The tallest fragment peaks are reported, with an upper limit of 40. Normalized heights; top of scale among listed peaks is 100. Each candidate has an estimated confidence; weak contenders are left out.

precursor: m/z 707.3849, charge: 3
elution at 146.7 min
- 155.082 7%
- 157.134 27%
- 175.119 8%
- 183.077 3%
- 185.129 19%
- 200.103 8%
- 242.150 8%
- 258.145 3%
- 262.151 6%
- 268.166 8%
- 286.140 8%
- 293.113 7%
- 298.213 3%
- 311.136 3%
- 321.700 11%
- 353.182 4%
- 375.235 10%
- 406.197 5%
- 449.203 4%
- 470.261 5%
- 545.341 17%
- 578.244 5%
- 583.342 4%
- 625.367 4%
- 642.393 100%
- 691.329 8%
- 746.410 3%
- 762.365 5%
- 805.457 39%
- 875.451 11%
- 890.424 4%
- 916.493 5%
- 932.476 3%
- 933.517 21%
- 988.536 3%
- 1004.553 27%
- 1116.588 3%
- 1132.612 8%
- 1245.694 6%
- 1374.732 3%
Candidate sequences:
1. ALLN[+0.9840]GLYELQAQYPGILSR	very high, 98%
Elemental formula: C97H154N24O29 | Calculated mass: 2119.1314 Da | Error: +0.7 ppm | Explained intensity: 91% | Source protein: 4-aminobutyrate aminotransferase, mitochondrial (abat, A0A8C4DWV3) | Species: Dicentrarchus labrax | Neutral mass: 2119.133 Da | Residues the ladder does not order: A1-L2, N4-G5, G15-I16
Fragment assignments: 175.119 is y1+, 262.151 is y2+, 375.235 is y3+, 545.341 is y5+, 642.393 is y6+, 321.700 is y6++, 805.457 is y7+, 933.517 is y8+, 1004.553 is y9+, 1132.612 is y10+, 1245.694 is y11+, 1374.732 is y12+, 185.129 is b2+, 298.213 is b3+, 470.261 is b5+, 583.342 is b6+, 746.410 is b7+, 875.451 is b8+, 988.536 is b9+, 1116.588 is b10+, 625.367 is y6-NH3+, 916.493 is y8-NH3+, 157.134 is a2+, 155.082 is int(PG), 200.103 is int(QA), 242.150 is int(LQ), 268.166 is int(PGI), 286.140 is int(LN[+0.9840]G), 293.113 is int(YE), 406.197 is int(LYE), 449.203 is int(N[+0.9840]GLY)

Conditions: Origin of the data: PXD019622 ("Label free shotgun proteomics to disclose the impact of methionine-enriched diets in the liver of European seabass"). Organism: Dicentrarchus labrax. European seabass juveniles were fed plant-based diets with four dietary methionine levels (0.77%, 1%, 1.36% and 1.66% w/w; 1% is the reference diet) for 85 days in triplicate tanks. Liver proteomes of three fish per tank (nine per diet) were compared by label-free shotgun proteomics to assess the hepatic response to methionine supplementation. The sample: material: liver; time: 85 days of feeding. The peptides come from proteins digested with trypsin. Spectrometer: Q Exactive.